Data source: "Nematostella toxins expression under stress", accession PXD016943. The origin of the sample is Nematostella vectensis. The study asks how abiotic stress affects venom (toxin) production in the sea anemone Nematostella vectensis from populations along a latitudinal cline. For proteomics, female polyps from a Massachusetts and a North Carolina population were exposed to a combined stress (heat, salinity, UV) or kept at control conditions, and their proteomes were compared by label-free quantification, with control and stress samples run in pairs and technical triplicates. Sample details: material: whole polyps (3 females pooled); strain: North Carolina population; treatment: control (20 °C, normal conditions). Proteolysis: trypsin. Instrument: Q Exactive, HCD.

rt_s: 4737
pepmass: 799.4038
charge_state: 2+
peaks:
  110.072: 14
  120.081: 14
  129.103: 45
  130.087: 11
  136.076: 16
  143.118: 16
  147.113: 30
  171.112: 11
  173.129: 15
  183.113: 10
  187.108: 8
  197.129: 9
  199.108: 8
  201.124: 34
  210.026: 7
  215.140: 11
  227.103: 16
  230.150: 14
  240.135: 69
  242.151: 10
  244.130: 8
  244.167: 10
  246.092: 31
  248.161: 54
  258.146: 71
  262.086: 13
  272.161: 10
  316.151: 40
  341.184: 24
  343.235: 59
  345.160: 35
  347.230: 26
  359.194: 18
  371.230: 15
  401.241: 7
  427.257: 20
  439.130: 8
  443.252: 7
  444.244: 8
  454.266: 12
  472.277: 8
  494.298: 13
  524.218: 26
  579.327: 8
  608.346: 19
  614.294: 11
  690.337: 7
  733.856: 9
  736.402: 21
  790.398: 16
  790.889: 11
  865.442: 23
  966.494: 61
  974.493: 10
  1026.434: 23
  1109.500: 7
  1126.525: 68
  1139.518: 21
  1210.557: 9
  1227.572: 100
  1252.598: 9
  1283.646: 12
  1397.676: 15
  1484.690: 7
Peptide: LSGLTC[Carbamidomethyl]TEQNFVTK [0.99]
Formula: C68H112N18O24S; Calculated monoisotopic mass: 1596.7818 Da; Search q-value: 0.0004; Specificity: one end was not made by the enzyme
Marked peaks: 120.081 imm. F, 129.103 y1-H2O, 130.087 y1-NH3, 143.118 internal GL-CO, 147.113 y1, 171.112 internal GL, 173.129 a2, 183.113 b2-H2O, 197.129 internal LT-H2O, 201.124 b2, 215.140 internal LT, 230.150 a3, 240.135 b3-H2O, 248.161 y2, 258.146 b3, 262.086 internal TC[Carbamidomethyl], 272.161 internal GLT, 343.235 a4, 347.230 y3, 359.194 internal SGLT, 371.230 b4, 454.266 b5-H2O, 472.277 b5, 494.298 y4, 608.346 y5, 614.294 y10++, 690.337 y12-H2O++, 733.856 y13-H2O++, 736.402 y6, 790.398 p-H2O++, 790.889 p-NH3++, 865.442 y7, 966.494 y8, 1109.500 y9-NH3, 1126.525 y9, 1227.572 y10, 1397.676 y12